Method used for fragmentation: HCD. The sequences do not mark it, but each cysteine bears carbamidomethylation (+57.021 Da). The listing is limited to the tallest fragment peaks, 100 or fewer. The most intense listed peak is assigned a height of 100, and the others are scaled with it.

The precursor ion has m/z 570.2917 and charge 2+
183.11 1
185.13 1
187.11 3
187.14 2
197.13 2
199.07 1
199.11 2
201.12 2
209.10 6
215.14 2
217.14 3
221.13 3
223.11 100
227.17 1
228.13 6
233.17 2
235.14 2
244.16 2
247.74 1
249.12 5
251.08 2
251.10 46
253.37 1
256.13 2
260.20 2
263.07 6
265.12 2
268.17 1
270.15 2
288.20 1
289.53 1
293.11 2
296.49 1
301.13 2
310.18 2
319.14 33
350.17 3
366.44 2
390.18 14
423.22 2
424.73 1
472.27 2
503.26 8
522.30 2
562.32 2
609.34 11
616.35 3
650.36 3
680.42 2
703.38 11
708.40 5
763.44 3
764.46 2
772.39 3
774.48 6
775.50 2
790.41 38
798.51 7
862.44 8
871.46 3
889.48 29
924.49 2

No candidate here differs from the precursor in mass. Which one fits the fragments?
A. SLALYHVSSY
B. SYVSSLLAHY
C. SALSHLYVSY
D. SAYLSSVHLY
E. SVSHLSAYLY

B, which is SYVSSLLAHY.

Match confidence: high
Identified fragments: 319.14 -> y_2, 390.18 -> y_3, 503.26 -> y_4, 616.35 -> y_5, 703.38 -> y_6, 790.41 -> y_7, 889.48 -> y_8, 251.10 -> b_2, 350.17 -> b_3, 301.13 -> y_2-H2O, 772.39 -> y_7-H2O, 871.46 -> y_8-H2O, 223.11 -> a_2, 183.11 -> int SL-H2O, 185.13 -> int LA, 187.11 -> int VS, 201.12 -> int SL, 209.10 -> int AH, 227.17 -> int LL